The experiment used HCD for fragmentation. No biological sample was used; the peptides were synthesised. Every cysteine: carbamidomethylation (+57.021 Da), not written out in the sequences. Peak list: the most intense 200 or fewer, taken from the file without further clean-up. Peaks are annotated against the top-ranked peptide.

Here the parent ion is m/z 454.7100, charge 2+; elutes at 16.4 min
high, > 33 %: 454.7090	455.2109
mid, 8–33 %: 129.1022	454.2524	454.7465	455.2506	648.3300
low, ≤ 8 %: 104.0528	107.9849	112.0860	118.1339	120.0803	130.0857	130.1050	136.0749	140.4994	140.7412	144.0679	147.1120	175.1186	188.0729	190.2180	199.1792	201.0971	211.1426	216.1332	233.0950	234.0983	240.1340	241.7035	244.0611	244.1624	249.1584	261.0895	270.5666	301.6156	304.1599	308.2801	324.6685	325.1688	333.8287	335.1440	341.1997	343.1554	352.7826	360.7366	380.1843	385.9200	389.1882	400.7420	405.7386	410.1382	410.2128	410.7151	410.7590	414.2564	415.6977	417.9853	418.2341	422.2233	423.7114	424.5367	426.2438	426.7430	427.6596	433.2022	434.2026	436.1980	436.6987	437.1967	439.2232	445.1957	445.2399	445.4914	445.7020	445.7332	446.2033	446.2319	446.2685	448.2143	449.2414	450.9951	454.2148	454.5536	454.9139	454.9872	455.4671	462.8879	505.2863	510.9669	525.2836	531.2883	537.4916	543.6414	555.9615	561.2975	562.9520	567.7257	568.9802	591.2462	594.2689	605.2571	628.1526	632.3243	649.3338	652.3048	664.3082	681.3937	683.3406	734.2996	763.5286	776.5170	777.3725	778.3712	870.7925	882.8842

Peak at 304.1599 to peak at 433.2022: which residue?
Spacing 129.0423 -> glutamate (E), residue mass 129.0426.

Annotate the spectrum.
y1 175.1186 | y2 304.1599 | y3 433.2022 | y4 561.2975 | y5 648.3300 | y5++ 324.6685 | y6 777.3725 | y6++ 389.1882 | b2 261.0895 | b5 605.2571 | b6 734.2996 | y6-H2O++ 380.1843 | a2 233.0950 | parent-H2O++ 445.7020 | parent++ 454.7090 | int(SK) 216.1332 | M immonium 104.0528 | R-NH3 immonium 112.0860 | a2 isotope 234.0983 | y5++ isotope 325.1688 | y3 isotope 434.2026 | parent-H2O++ isotope 446.2033 | y5 isotope 649.3338 | y6 isotope 778.3712

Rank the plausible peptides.
MESKEER
Match confidence: 0.99
Other candidates: none found

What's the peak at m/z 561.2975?
m/z 561.2975 corresponds to y4, i.e. the last 4 residues (KEER), charge 1+.